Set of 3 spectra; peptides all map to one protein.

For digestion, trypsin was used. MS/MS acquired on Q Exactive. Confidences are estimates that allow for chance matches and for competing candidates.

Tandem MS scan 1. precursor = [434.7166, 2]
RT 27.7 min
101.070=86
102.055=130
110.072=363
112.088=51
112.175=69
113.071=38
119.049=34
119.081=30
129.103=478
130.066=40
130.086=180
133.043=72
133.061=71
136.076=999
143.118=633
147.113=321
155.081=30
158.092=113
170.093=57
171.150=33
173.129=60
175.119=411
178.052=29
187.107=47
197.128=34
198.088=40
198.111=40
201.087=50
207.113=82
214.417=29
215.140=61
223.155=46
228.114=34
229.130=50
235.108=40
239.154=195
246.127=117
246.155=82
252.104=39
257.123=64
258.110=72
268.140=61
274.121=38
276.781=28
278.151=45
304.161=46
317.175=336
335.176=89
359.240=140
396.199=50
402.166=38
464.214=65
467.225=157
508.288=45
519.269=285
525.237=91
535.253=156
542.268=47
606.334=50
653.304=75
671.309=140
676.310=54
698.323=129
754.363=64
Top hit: GLYAEGMK
Confidence in the match: 99%
What each peak is:
101.070=86 [?]
102.055=130 [imm(E)]
110.072=363 [?]
112.088=51 [?]
112.175=69 [?]
113.071=38 [?]
119.049=34 [?]
119.081=30 [?]
129.103=478 [y_1-18]
130.066=40 [?]
130.086=180 [y_1-17]
133.043=72 [?]
133.061=71 [?]
136.076=999 [imm(Y)]
143.118=633 [a_2]
147.113=321 [y_1]
155.081=30 [?]
158.092=113 [?]
170.093=57 [?]
171.150=33 [?]
173.129=60 [?]
175.119=411 [?]
178.052=29 [?]
187.107=47 [?]
197.128=34 [?]
198.088=40 [?]
198.111=40 [?]
201.087=50 [?]
207.113=82 [?]
214.417=29 [?]
215.140=61 [?]
223.155=46 [?]
228.114=34 [?]
229.130=50 [?]
235.108=40 [?]
239.154=195 [?]
246.127=117 [?]
246.155=82 [?]
252.104=39 [?]
257.123=64 [?]
258.110=72 [int AEG]
268.140=61 [?]
274.121=38 [?]
276.781=28 [?]
278.151=45 [y_2]
304.161=46 [?]
317.175=336 [?]
335.176=89 [y_3]
359.240=140 [?]
396.199=50 [?]
402.166=38 [?]
464.214=65 [y_4]
467.225=157 [?]
508.288=45 [?]
519.269=285 [?]
525.237=91 [?]
535.253=156 [y_5]
542.268=47 [?]
606.334=50 [?]
653.304=75 [?]
671.309=140 [?]
676.310=54 [?]
698.323=129 [y_6]
754.363=64 [?]

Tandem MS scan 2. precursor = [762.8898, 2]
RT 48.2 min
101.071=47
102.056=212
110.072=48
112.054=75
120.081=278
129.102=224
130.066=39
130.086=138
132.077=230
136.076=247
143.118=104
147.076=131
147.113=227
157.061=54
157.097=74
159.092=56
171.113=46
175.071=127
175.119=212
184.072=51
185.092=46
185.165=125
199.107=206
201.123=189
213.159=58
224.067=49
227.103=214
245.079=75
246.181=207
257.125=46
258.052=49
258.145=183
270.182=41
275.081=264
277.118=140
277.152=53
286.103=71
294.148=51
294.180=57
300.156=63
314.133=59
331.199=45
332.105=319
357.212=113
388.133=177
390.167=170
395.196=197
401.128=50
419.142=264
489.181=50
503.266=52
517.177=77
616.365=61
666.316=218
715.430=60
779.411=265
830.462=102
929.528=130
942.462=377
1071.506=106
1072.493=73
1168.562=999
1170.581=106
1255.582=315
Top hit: VGISPEYLYQAER
Confidence in the match: 99%
What each peak is:
101.071=47 [imm(Q)]
102.056=212 [imm(E)]
110.072=48 [?]
112.054=75 [?]
120.081=278 [?]
129.102=224 [a_2]
130.066=39 [?]
130.086=138 [?]
132.077=230 [?]
136.076=247 [imm(Y)]
143.118=104 [?]
147.076=131 [?]
147.113=227 [?]
157.061=54 [?]
157.097=74 [b_2]
159.092=56 [?]
171.113=46 [?]
175.071=127 [?]
175.119=212 [y_1]
184.072=51 [?]
185.092=46 [?]
185.165=125 [?]
199.107=206 [?]
201.123=189 [?]
213.159=58 [?]
224.067=49 [?]
227.103=214 [?]
245.079=75 [?]
246.181=207 [?]
257.125=46 [?]
258.052=49 [?]
258.145=183 [int GIS]
270.182=41 [b_3]
275.081=264 [?]
277.118=140 [?]
277.152=53 [?]
286.103=71 [?]
294.148=51 [?]
294.180=57 [?]
300.156=63 [?]
314.133=59 [int SPE]
331.199=45 [?]
332.105=319 [?]
357.212=113 [b_4]
388.133=177 [?]
390.167=170 [int PEY]
395.196=197 [?]
401.128=50 [?]
419.142=264 [?]
489.181=50 [?]
503.266=52 [y_4]
517.177=77 [?]
616.365=61 [?]
666.316=218 [y_5]
715.430=60 [?]
779.411=265 [y_6]
830.462=102 [?]
929.528=130 [?]
942.462=377 [y_7]
1071.506=106 [y_8]
1072.493=73 [?]
1168.562=999 [y_9]
1170.581=106 [?]
1255.582=315 [y_10]

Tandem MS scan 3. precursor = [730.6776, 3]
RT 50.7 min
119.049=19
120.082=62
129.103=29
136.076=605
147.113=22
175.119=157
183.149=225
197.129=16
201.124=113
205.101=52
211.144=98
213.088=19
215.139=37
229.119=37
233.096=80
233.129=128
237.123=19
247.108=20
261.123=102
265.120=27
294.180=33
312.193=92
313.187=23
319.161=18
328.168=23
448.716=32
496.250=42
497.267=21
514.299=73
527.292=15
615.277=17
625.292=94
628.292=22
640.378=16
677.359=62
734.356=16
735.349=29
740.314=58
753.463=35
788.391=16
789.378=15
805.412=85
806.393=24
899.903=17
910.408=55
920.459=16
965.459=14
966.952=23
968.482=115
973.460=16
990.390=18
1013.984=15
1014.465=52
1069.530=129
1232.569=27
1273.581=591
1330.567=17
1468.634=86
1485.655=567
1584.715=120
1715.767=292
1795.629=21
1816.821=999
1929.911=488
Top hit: YPITMVPDTFERDESYAR
Confidence in the match: 99%
What each peak is:
119.049=19 [?]
120.082=62 [imm(F)]
129.103=29 [?]
136.076=605 [imm(Y)]
147.113=22 [?]
175.119=157 [y_1]
183.149=225 [int PI-28]
197.129=16 [int VP]
201.124=113 [?]
205.101=52 [int TM-28]
211.144=98 [int PI]
213.088=19 [int PD]
215.139=37 [int IT]
229.119=37 [?]
233.096=80 [int TM]
233.129=128 [a_2]
237.123=19 [?]
247.108=20 [?]
261.123=102 [b_2]
265.120=27 [?]
294.180=33 [int PIT-18]
312.193=92 [int PIT]
313.187=23 [?]
319.161=18 [?]
328.168=23 [int MVP]
448.716=32 [y_7(2+)]
496.250=42 [y_4]
497.267=21 [?]
514.299=73 [?]
527.292=15 [?]
615.277=17 [?]
625.292=94 [y_5]
628.292=22 [y_10-18(2+)]
640.378=16 [?]
677.359=62 [?]
734.356=16 [?]
735.349=29 [?]
740.314=58 [y_6]
753.463=35 [?]
788.391=16 [?]
789.378=15 [?]
805.412=85 [?]
806.393=24 [?]
899.903=17 [y_15-18(2+)]
910.408=55 [?]
920.459=16 [?]
965.459=14 [y_16(2+)]
966.952=23 [?]
968.482=115 [?]
973.460=16 [?]
990.390=18 [?]
1013.984=15 [y_17(2+)]
1014.465=52 [?]
1069.530=129 [?]
1232.569=27 [?]
1273.581=591 [y_10]
1330.567=17 [?]
1468.634=86 [y_12-17]
1485.655=567 [y_12]
1584.715=120 [y_13]
1715.767=292 [y_14]
1795.629=21 [?]
1816.821=999 [y_15]
1929.911=488 [y_16]
Likely interfering peptide: DLYTYQYPIER (2+, m/z 730.86): b_2 229.119, y_4 514.299, y_5 677.359, y_7 968.482, y_8 1069.530

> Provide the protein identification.
Lysine--tRNA ligase (lysK, S6A0Z2, Treponema pedis).

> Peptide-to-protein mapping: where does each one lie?
YPITMVPDTFERDESYAR (96-113), VGISPEYLYQAER (126-138), GLYAEGMK (142-149).

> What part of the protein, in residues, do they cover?
They cover 39 of 528 residues (7%).